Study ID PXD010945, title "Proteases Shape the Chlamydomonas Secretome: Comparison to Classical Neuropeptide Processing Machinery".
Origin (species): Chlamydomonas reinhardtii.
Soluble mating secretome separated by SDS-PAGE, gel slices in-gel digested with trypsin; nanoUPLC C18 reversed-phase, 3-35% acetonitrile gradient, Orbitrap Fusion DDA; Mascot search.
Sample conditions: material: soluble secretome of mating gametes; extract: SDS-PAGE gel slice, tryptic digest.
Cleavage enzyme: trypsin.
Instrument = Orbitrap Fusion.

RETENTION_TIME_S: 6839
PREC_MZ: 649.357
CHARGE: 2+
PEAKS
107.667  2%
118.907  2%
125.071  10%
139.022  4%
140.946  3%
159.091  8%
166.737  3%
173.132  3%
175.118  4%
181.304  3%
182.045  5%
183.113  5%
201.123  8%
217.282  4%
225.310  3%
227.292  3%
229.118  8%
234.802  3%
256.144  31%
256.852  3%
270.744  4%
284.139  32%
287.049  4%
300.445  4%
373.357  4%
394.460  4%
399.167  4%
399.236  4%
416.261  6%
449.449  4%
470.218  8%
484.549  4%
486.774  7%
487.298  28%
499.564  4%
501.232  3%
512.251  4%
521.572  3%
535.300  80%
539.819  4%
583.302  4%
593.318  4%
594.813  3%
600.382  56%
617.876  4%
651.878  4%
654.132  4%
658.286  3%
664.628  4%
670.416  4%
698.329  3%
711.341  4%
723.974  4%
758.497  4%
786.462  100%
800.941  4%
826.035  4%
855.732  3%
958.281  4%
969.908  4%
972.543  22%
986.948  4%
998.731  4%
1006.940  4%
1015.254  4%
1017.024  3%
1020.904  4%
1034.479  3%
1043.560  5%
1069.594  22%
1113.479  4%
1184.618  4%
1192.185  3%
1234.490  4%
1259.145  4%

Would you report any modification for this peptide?
No modification to report.

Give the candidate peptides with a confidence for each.
  IDPWWLAQLR - 99%

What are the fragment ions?
159.091 imm. W; 175.118 y1+; 201.123 a2+; 229.118 b2+; 256.144 internal PW-CO; 284.139 internal PW; 399.167 internal DPW; 399.236 y3-NH3+; 416.261 y3+; 470.218 internal PWW; 486.774 y7++; 487.298 y4+; 512.251 b4+; 535.300 y8++; 583.302 internal PWWL; 600.382 y5+; 698.329 b5+; 786.462 y6+; 972.543 y7+; 1069.594 y8+; 1184.618 y9+